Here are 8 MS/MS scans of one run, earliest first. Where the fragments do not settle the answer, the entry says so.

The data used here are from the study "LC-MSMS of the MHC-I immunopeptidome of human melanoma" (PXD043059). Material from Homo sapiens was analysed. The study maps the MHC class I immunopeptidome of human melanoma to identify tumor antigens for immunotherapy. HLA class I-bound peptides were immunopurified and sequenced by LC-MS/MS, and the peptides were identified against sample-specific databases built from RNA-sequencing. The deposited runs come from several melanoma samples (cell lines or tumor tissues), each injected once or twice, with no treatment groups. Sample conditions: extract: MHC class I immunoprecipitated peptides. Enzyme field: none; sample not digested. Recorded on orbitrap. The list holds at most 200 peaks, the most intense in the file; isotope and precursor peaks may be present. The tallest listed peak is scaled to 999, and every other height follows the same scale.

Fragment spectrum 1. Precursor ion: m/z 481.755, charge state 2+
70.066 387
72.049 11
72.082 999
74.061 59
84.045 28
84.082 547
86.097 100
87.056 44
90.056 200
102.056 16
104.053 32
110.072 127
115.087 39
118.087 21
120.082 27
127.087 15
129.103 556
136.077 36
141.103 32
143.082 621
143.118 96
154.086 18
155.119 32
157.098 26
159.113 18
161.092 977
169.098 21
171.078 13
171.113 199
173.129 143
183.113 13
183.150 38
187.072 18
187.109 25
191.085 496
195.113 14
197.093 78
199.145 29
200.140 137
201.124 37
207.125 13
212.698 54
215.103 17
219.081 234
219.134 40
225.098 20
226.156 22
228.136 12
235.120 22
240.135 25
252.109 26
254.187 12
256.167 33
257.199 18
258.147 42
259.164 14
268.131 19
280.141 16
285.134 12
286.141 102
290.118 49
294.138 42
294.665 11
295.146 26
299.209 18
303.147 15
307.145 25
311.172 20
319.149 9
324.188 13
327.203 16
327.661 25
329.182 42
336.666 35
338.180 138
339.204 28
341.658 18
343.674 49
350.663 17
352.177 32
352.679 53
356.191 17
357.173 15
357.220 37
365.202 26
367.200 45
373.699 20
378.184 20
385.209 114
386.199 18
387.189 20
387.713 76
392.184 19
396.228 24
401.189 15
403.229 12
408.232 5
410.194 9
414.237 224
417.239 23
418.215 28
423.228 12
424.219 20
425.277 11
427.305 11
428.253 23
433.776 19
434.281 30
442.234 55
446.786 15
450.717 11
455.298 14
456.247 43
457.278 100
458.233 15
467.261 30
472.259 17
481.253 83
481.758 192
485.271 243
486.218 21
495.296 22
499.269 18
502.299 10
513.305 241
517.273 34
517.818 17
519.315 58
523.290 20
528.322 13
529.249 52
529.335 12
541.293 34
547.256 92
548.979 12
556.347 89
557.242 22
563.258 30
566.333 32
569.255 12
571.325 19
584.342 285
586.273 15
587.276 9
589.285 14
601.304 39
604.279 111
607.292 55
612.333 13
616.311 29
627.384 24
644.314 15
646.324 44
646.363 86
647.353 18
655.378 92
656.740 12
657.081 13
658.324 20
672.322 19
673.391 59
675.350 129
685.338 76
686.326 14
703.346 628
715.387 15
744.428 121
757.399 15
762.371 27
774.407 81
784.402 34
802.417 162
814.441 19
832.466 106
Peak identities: 90.056 y1 +A, 161.092 y2 +A, 673.391 y7, 744.428 y8 +A, 219.081 b2 +SM, 290.118 b3 +A, 418.215 b4 +K, 547.256 b5 +E, 604.279 b6 +G, 703.346 b7 +V, 352.177 b7++, 802.417 b8 +V, 143.082 y2-H2O, 655.378 y7-H2O, 401.189 b4-NH3, 529.249 b5-H2O, 586.273 b6-H2O, 685.338 b7-H2O, 686.326 b7-NH3, 784.402 b8-H2O, 191.085 a2, 675.350 a7, 481.758 precursor++, 256.167 internal GVV, 268.131 internal EGV-H2O, 286.141 internal EGV, 311.172 internal AKE-H2O, 327.203 internal GVVA, 329.182 internal AKE, 385.209 internal EGVV, 414.237 internal KEGV, 72.082 imm(V), 84.045 imm(E-H2O), 84.082 imm(K-NH3), 102.056 imm(E), 104.053 imm(M), 587.276 b6-H2O M+1
Possible peptides: {"SMAKEGVVAA": "99%"}
Modified residues: none; Intensity explained: 52%

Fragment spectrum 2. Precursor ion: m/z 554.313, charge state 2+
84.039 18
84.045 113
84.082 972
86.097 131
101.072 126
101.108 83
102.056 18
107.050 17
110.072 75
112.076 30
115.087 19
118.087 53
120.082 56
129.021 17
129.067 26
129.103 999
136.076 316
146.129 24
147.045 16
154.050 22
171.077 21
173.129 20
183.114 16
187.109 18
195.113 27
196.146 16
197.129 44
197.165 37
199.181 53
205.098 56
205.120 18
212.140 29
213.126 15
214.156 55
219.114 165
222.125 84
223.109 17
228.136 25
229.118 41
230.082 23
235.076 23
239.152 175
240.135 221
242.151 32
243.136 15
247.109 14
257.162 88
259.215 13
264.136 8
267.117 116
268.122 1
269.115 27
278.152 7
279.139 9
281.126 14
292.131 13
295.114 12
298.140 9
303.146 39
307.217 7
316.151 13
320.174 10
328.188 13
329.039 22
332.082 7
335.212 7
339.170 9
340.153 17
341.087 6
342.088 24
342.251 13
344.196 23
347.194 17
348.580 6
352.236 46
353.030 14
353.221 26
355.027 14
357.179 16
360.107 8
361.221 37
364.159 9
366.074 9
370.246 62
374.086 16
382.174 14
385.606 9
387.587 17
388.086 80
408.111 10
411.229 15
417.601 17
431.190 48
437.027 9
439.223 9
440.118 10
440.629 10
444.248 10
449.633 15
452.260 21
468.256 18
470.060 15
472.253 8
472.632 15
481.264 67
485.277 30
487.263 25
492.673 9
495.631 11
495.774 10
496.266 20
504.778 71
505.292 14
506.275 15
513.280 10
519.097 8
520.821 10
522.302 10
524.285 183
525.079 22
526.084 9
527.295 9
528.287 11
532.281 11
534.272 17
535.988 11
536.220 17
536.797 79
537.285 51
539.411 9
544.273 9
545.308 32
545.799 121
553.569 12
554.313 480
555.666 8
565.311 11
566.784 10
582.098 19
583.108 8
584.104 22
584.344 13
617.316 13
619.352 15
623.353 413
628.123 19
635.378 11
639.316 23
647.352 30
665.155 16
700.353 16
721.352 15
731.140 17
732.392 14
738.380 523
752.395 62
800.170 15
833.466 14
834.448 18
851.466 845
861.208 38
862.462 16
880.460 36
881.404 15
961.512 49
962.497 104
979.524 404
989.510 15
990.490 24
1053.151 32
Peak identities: 118.087 y1 +V, 205.120 y2 +S, 361.221 y3 +R, 524.285 y4 +Y, 623.353 y5 +V, 738.380 y6 +D, 851.466 y7 +I, 979.524 y8 +Q, 257.162 b2 +KQ, 370.246 b3 +I, 485.277 b4 +D, 584.344 b5 +V, 452.260 b7++ +YR, 495.774 b8++ +S, 187.109 y2-H2O, 344.196 y3-NH3, 506.275 y4-H2O, 721.352 y6-NH3, 961.512 y8-H2O, 962.497 y8-NH3, 481.264 y8-H2O++, 239.152 b2-H2O, 240.135 b2-NH3, 352.236 b3-H2O, 353.221 b3-NH3, 487.263 b8-NH3++, 101.108 a1, 342.251 a3, 545.308 precursor-H2O++, 545.799 precursor-NH3++, 554.313 precursor++, 214.156 internal QI-CO, 229.118 internal ID, 242.151 internal QI, 320.174 internal YR, 328.188 internal IDV, 357.179 internal QID, 534.272 internal DVYR, 84.045 imm(Q-NH3), 84.082 imm(K-NH3), 86.097 imm(L/I), 101.072 imm(Q), 136.076 imm(Y)
Possible peptides: {"KQIDVYRSV": "99%"}
Modified residues: none; Intensity explained: 61%

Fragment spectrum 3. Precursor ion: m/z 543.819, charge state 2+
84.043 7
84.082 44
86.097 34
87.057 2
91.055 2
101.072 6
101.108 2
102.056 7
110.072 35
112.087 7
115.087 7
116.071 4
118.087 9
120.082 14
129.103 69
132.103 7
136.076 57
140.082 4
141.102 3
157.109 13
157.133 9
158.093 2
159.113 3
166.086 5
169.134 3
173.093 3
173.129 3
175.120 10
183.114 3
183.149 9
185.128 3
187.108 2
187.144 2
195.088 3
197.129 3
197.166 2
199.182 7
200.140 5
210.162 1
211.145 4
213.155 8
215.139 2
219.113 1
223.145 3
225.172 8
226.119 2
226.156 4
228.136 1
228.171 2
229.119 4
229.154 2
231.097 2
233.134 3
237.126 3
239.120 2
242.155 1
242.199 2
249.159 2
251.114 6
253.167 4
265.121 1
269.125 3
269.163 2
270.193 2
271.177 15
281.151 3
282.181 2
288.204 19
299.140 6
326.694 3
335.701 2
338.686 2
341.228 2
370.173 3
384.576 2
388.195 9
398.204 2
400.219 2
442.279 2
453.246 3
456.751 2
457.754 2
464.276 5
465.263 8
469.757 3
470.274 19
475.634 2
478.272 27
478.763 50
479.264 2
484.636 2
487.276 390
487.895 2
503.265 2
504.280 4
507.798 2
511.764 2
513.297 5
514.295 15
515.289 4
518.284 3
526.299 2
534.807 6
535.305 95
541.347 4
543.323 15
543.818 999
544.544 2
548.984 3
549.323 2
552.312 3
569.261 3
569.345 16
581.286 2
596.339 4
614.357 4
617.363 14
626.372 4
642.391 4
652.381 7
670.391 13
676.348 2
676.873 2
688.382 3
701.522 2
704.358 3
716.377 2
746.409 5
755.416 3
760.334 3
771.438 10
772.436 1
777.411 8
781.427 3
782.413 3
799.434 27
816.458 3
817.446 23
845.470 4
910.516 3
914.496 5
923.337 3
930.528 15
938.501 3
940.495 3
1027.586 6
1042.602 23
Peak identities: no assignments
Possible peptides: no reliable match

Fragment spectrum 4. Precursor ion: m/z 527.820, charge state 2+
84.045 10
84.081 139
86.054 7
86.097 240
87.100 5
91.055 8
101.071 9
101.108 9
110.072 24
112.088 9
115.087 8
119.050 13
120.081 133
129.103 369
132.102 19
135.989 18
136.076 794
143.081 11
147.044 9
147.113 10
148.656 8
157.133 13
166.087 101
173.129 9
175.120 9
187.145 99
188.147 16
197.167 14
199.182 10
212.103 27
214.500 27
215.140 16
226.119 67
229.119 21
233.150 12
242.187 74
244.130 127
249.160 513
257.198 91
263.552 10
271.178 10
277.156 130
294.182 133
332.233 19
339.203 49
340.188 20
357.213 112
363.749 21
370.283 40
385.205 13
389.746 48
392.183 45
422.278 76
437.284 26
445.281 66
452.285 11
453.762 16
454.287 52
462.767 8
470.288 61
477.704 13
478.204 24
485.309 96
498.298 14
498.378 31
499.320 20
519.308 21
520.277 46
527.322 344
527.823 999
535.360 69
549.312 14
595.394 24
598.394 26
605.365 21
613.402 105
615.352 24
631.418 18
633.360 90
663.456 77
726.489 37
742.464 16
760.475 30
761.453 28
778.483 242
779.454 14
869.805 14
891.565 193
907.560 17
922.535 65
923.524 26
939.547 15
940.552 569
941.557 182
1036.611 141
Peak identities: 166.087 y1 +F, 294.182 y2 +K, 422.278 y3 +K, 535.360 y4 +I, 663.456 y5 +K, 332.233 y5++, 778.483 y6 +D, 389.746 y6++, 891.565 y7 +L, 277.156 b2 +YL, 392.183 b3 +D, 520.277 b4 +K, 633.360 b5 +I, 761.453 b6 +K, 445.281 b7++ +K, 760.475 y6-H2O, 437.284 y7-H2O++, 615.352 b5-H2O, 249.160 a2, 605.365 a5, 519.308 precursor-NH3++, 527.823 precursor++, 229.119 internal LD, 242.187 internal KI, 244.130 internal DK, 257.198 internal KK, 357.213 internal LDK, 370.283 internal KIK, 485.309 internal DKIK, 498.378 internal KIKK, 84.081 imm(K-NH3), 86.097 imm(L/I), 101.108 imm(K), 120.081 imm(F), 136.076 imm(Y), 87.100 imm(L/I) M+1
Possible peptides: {"YLDKIKKF": "99%"}
Modified residues: none; Intensity explained: 63%

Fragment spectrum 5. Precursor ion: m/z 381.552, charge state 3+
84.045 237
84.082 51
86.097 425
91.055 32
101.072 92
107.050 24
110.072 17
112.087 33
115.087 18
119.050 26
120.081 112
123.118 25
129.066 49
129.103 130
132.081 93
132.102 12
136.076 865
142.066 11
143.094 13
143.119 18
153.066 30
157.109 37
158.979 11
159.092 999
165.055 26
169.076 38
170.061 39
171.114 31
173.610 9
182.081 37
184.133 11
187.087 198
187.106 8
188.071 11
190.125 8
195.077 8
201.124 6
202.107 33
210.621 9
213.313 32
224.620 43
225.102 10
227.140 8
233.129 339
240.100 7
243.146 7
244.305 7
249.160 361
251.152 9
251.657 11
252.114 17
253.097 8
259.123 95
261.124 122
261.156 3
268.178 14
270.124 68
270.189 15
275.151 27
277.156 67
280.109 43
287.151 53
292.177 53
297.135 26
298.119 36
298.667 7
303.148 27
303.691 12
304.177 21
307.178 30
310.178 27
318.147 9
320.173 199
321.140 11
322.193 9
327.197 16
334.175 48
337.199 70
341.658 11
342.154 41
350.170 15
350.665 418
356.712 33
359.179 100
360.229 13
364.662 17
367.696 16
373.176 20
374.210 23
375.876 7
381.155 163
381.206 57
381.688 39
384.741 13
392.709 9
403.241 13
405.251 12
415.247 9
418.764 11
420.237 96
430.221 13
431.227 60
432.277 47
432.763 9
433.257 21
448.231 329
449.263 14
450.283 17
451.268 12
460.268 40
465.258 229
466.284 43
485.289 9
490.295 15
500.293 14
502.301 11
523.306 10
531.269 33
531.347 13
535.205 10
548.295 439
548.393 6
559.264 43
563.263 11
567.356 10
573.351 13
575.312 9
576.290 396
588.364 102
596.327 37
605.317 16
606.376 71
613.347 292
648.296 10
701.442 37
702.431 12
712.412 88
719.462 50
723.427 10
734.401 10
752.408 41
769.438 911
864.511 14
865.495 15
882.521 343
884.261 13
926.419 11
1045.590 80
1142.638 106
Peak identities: 182.081 y1 +Y, 310.178 y2 +K, 466.284 y3 +R, 613.347 y4 +F, 307.178 y4++, 712.412 y5 +V, 356.712 y5++, 769.438 y6 +G, 882.521 y7 +L, 1045.590 y8 +Y, 261.124 b2 +PY, 374.210 b3 +L, 431.227 b4 +G, 596.327 y4-NH3, 298.667 y4-NH3++, 752.408 y6-NH3, 865.495 y7-NH3, 433.257 y7-NH3++, 233.129 a2, 375.876 precursor-NH3+++, 1142.638 precursor, 334.175 internal YLG, 432.277 internal FRK, 460.268 internal GVFR, 84.082 imm(K-NH3), 86.097 imm(L/I), 112.087 imm(R-NH3), 120.081 imm(F), 136.076 imm(Y)
Possible peptides: {"PYLGVFRKY": "99%"}
Modified residues: none; Intensity explained: 39%

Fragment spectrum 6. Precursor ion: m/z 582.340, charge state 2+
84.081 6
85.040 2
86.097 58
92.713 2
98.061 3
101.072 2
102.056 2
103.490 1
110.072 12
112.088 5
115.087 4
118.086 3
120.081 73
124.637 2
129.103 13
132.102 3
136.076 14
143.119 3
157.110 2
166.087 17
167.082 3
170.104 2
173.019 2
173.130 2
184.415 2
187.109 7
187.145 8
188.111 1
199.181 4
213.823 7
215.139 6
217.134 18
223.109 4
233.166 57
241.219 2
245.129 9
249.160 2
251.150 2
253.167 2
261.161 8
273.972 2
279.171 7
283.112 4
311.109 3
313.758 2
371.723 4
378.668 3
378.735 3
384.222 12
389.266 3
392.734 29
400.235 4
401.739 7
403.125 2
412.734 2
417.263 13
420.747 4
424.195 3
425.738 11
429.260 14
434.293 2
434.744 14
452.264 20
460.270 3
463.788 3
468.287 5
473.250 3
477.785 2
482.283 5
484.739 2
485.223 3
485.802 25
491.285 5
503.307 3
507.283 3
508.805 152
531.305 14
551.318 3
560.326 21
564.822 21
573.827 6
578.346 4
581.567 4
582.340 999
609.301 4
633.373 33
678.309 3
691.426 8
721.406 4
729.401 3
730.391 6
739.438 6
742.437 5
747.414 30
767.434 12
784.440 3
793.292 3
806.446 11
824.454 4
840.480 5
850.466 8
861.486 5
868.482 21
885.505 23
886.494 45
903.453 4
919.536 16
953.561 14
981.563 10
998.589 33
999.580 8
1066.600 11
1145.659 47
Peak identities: 166.087 y1 +F, 279.171 y2 +L, 633.373 y5 +PRT, 747.414 y6 +N, 452.264 y7++ +R, 508.805 y8++ +I, 261.161 b2 +FI, 417.263 b3 +R, 531.305 b4 +N, 392.734 b6++ +PR, 885.505 b7 +T, 998.589 b8 +L, 729.401 y6-H2O, 730.391 y6-NH3, 886.494 y7-NH3, 999.580 y8-NH3, 400.235 b3-NH3, 767.434 b6-NH3, 384.222 b6-NH3++, 868.482 b7-NH3, 434.744 b7-NH3++, 981.563 b8-NH3, 491.285 b8-NH3++, 233.166 a2, 389.266 a3, 503.307 a4, 573.827 precursor-NH3++, 582.340 precursor++, 187.145 internal TL-CO, 215.139 internal TL, 86.097 imm(L/I), 112.088 imm(R-NH3), 120.081 imm(F)
Possible peptides: {"FIRNPRTLF": "99%"}
Modified residues: none; Intensity explained: 78%

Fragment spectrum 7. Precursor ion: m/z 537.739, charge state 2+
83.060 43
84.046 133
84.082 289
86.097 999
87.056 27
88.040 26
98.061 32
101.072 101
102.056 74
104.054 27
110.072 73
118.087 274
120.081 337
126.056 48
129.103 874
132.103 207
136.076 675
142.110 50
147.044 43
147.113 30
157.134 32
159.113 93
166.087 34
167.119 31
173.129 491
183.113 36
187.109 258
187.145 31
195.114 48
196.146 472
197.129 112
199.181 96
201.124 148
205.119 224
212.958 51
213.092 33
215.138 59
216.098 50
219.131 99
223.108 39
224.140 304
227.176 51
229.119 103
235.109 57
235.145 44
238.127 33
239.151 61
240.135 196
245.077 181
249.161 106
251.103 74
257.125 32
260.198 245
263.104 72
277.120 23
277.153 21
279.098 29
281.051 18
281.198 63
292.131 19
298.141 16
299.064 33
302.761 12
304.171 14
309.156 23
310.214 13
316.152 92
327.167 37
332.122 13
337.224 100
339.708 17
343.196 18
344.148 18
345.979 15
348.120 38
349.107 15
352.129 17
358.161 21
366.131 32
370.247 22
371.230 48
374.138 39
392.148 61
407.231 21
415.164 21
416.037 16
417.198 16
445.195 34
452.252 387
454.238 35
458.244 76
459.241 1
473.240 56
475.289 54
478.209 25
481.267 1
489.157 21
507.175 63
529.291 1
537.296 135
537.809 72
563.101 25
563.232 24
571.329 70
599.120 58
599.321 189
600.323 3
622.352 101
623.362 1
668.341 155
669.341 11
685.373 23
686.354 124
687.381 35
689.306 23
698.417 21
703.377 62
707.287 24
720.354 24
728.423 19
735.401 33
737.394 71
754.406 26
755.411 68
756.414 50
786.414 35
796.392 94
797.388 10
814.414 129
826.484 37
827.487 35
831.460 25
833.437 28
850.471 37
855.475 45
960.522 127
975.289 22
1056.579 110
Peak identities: 118.087 y1 +V, 205.119 y2 +S, 201.124 b2 +SL, 316.152 b3 +D, 445.195 b4 +E, 707.287 b6 +FD, 187.109 y2-H2O, 183.113 b2-H2O, 298.141 b3-H2O, 173.129 a2, 417.198 a4, 348.120 internal DYS-H2O, 358.161 internal LDE, 366.131 internal DYS, 374.138 internal DEF-H2O, 392.148 internal DEF, 507.175 internal DEFD, 84.046 imm(E-H2O), 86.097 imm(L/I), 88.040 imm(D), 102.056 imm(E), 120.081 imm(F), 136.076 imm(Y)
Possible peptides: {"SLDEFDYSV": "98%"}
Modified residues: none; Intensity explained: 34%

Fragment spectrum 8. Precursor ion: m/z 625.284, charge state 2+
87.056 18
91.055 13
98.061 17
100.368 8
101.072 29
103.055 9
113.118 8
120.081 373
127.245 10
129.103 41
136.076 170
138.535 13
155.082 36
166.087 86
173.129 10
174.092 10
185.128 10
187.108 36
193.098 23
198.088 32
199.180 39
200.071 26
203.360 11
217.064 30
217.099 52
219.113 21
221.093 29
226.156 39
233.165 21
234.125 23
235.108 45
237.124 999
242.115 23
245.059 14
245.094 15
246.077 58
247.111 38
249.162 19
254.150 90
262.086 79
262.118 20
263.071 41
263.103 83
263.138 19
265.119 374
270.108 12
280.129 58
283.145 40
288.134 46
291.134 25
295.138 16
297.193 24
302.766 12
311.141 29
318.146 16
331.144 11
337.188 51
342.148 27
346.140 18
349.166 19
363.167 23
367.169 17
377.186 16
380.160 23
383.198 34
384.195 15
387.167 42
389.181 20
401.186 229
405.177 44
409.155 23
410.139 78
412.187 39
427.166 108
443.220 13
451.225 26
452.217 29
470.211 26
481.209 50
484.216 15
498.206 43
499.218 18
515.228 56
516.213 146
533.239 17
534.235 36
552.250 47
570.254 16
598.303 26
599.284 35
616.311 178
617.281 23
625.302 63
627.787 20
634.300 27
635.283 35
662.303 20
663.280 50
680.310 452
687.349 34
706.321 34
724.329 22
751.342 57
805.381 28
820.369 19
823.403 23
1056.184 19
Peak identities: 166.087 y1 +F, 280.129 y2 +N, 427.166 y3 +M(ox), 680.310 y6 +PGV, 751.342 y7 +A, 265.119 b2 +TY, 412.187 b3 +F, 499.218 b4 +S, 570.254 b5 +A, 724.329 b7 +PG, 823.403 b8 +V, 262.118 y2-H2O, 263.103 y2-NH3, 363.167 y3-CH4SO, 409.155 y3-H2O, 410.139 y3-NH3, 616.311 y6-CH4SO, 663.280 y6-NH3, 687.349 y7-CH4SO, 820.369 y8-H2O, 247.111 b2-H2O, 481.209 b4-H2O, 552.250 b5-H2O, 706.321 b7-H2O, 805.381 b8-H2O, 237.124 a2, 384.195 a3, 155.082 internal PG, 217.099 internal FS-H2O, 235.108 internal FS, 254.150 internal PGV, 262.086 internal M(ox)N, 283.145 internal YF-CO, 311.141 internal YF, 401.186 internal PGVM(ox), 515.228 internal PGVM(ox)N, 87.056 imm(N), 120.081 imm(F), 136.076 imm(Y)
Possible peptides: {"TYFSAPGVM(ox)NF": "99%"}
Modified residues: oxidation on M9; Intensity explained: 70%